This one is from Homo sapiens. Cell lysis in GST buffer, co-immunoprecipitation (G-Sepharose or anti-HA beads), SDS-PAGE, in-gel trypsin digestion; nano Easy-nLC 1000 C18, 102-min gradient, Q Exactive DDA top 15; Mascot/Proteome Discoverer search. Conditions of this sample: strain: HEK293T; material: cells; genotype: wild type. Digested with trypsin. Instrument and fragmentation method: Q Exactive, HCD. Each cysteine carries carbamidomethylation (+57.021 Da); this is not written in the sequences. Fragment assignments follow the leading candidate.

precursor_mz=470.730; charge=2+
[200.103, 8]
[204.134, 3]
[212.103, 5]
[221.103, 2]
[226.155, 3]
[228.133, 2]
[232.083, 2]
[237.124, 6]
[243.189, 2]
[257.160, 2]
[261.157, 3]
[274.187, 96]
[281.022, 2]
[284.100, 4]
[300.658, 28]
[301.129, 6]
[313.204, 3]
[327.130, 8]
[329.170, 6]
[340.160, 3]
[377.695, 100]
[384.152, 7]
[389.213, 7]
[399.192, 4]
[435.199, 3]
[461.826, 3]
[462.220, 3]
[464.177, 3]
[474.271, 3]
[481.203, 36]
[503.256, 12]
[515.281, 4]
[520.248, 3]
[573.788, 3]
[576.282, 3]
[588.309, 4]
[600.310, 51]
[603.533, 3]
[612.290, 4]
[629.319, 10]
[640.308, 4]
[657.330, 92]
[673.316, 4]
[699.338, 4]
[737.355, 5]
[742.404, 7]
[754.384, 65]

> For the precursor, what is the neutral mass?
Applying (m/z − 1.00728) × 2 yields 939.445 Da.

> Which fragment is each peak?
212.10 internal PN; 257.16 y(2)-NH3; 274.19 y(2); 300.66 y(5)^2; 327.13 internal PND; 329.17 y(6)^2; 377.70 y(7)^2; 384.15 internal GPND; 389.21 y(3); 481.20 internal PGPND; 503.26 y(4); 600.31 y(5); 640.31 y(6)-NH3; 657.33 y(6); 737.36 y(7)-NH3; 754.38 y(7)

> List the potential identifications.
GEPGPNDVR
Reliability: 99%

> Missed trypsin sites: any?
Missed cleavages: none.

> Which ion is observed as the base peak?
The peak at m/z 377.695 is assigned to y(7)^2, which represents the last 7 residues (PGPNDVR), charge 2+.

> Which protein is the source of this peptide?
La-related protein 1 (LARP1, Q6PKG0), residues 37 to 45.